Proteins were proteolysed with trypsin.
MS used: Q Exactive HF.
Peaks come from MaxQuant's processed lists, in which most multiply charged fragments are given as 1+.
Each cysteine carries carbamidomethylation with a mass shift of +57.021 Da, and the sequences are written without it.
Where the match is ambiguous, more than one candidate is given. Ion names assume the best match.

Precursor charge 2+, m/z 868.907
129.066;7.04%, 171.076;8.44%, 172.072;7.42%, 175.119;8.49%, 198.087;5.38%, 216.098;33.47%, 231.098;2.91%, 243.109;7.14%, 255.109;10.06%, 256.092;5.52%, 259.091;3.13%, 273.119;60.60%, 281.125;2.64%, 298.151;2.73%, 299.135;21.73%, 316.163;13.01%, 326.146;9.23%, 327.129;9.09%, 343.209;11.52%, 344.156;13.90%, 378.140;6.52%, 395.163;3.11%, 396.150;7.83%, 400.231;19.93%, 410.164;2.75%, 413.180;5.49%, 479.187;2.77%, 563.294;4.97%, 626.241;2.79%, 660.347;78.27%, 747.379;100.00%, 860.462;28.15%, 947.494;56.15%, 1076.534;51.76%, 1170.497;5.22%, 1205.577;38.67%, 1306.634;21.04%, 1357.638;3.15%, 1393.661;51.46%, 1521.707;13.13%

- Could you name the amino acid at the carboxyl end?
  R (arginine).

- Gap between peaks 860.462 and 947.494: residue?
  Observed 87.032, residue mass 87.032, matched to serine (S).

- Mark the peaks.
  m/z 175.119: y1
m/z 343.209: y3
m/z 400.231: y4
m/z 563.294: y5
m/z 660.347: y6
m/z 747.379: y7
m/z 860.462: y8
m/z 947.494: y9
m/z 1076.534: y10
m/z 1205.577: y11
m/z 1306.634: y12
m/z 1393.661: y13
m/z 1521.707: y15
m/z 216.098: b2
m/z 273.119: b3
m/z 344.156: b4
m/z 198.087: b2-H2O
m/z 255.109: b3-H2O
m/z 256.092: b3-NH3
m/z 326.146: b4-H2O
m/z 327.129: b4-NH3
m/z 413.180: b5-H2O
m/z 316.163: a4
m/z 129.066: int(GA)
m/z 172.072: int(NG)
m/z 231.098: int(TE)
m/z 243.109: int(NGA)
m/z 259.091: int(EE)

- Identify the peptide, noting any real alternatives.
  TNGASTEESISPYGPAR
ID confidence: 0.99
Other contenders: nothing close